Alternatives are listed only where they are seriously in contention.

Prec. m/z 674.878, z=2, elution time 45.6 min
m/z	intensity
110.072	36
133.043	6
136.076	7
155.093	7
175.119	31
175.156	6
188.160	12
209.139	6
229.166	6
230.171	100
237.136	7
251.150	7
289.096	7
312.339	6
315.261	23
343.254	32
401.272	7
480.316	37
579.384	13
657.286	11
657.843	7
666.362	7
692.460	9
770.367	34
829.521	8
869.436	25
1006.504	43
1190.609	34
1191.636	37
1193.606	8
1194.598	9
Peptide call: (+229.16)-LHVLHC(+57.02)QGR
Match probability: 99%
Molecular formula: C55[13C]4H98N19[15N]O14S | Share of listed intensity explained: 75% | Backbone bonds with an ion: 6 of 8 | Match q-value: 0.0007 | Protein's organism: Felis catus | Order not shown by the fragments: C6-G8
Peak annotations: 230.17 -> cleaved tag | 1006.50 -> y8 | 480.32 -> b2 | 110.07 -> H immonium | 770.37 -> y6 | 343.25 -> b1 | 175.12 -> y1 | 869.44 -> y7 | 315.26 -> a1 | 579.38 -> b3 | 657.29 -> y5 | 692.46 -> b4 | 829.52 -> b5 | 666.36 -> precursor-NH3 2+ | 237.14 -> int HV | 251.15 -> int LH | 289.10 -> int C(+57.02)Q | 133.04 -> C(cam) immonium | 209.14 -> int HV-CO

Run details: Organism: Felis catus. The protein sample was treated with trypsin for digestion. The spectra were recorded on Q Exactive.